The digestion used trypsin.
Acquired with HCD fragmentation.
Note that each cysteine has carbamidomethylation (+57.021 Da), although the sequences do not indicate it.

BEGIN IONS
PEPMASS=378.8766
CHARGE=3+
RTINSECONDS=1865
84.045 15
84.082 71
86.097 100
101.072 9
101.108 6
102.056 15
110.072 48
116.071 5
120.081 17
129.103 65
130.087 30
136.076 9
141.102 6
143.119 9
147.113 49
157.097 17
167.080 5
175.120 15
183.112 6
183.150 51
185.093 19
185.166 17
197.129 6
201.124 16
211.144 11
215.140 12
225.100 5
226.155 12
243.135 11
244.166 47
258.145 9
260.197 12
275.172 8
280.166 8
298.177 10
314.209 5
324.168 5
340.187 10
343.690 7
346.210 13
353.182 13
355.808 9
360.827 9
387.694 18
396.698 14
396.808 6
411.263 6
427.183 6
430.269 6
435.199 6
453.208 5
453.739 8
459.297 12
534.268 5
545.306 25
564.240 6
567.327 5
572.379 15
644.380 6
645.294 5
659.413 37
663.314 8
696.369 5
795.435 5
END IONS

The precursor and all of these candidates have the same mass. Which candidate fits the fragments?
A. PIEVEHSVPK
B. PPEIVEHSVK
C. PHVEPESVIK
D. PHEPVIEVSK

Candidate A, PIEVEHSVPK. A count of matched b and y ions gives 10 for A, 1 for B, 2 for C and 1 for D.

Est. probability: 0.99
Fragment matches:
86.10 imm. L/I
84.08 imm. K-NH3
129.10 y1-H2O
183.15 a2
147.11 y1
110.07 imm. H
244.17 y2
130.09 y1-NH3
387.69 b7-H2O^2
102.06 imm. E
84.05 imm. E-H2O
396.70 b7^2
353.18 b6^2
226.16 y2-H2O
215.14 internal IE-CO
211.14 b2
243.14 internal IE
340.19 b3
453.74 y8-H2O^2
430.27 y4
101.11 imm. K
197.13 internal VP
324.17 internal HSV
795.44 y7
225.10 internal HS
696.37 y6
567.33 y5
453.21 internal VEHS